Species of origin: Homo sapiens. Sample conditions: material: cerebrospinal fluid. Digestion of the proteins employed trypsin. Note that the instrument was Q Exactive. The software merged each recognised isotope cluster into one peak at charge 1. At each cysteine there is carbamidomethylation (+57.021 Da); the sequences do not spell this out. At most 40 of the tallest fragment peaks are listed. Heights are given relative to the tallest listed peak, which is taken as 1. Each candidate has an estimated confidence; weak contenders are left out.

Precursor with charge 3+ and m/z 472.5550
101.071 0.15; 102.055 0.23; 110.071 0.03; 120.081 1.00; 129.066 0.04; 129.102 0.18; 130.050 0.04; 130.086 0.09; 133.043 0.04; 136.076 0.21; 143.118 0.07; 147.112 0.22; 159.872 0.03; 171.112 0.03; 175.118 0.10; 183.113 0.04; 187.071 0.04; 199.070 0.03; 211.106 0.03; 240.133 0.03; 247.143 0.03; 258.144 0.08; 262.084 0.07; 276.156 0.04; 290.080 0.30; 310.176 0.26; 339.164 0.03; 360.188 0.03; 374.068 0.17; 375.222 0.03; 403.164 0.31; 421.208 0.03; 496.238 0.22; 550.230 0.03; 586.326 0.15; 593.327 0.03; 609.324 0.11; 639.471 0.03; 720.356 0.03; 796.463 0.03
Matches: {"CELFEQLGEYK": "99%"}
PTMs: only the fixed ones
Bond coverage: 7 of 10
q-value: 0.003
Organism: Homo sapiens
Neutral mass: 1414.643 Da
Fragment ions:
101.071 0.15 "imm. Q"; 102.055 0.23 "imm. E"; 110.071 0.03 "?"; 120.081 1.00 "imm. F"; 129.066 0.04 "?"; 129.102 0.18 "y1-H2O+"; 130.050 0.04 "?"; 130.086 0.09 "y1-NH3+"; 133.043 0.04 "a1+"; 136.076 0.21 "imm. Y"; 143.118 0.07 "int. LG-CO"; 147.112 0.22 "y1+"; 159.872 0.03 "?"; 171.112 0.03 "int. LG"; 175.118 0.10 "?"; 183.113 0.04 "?"; 187.071 0.04 "int. GE"; 199.070 0.03 "?"; 211.106 0.03 "y3-H2O++"; 240.133 0.03 "?"; 247.143 0.03 "?"; 258.144 0.08 "?"; 262.084 0.07 "a2+"; 276.156 0.04 "?"; 290.080 0.30 "b2+"; 310.176 0.26 "y2+"; 339.164 0.03 "?"; 360.188 0.03 "y6-H2O++"; 374.068 0.17 "?"; 375.222 0.03 "?"; 403.164 0.31 "b3+"; 421.208 0.03 "y3-H2O+"; 496.238 0.22 "y4+"; 550.230 0.03 "b4+"; 586.326 0.15 "?"; 593.327 0.03 "?"; 609.324 0.11 "y5+"; 639.471 0.03 "?"; 720.356 0.03 "y6-NH3+"; 796.463 0.03 "?"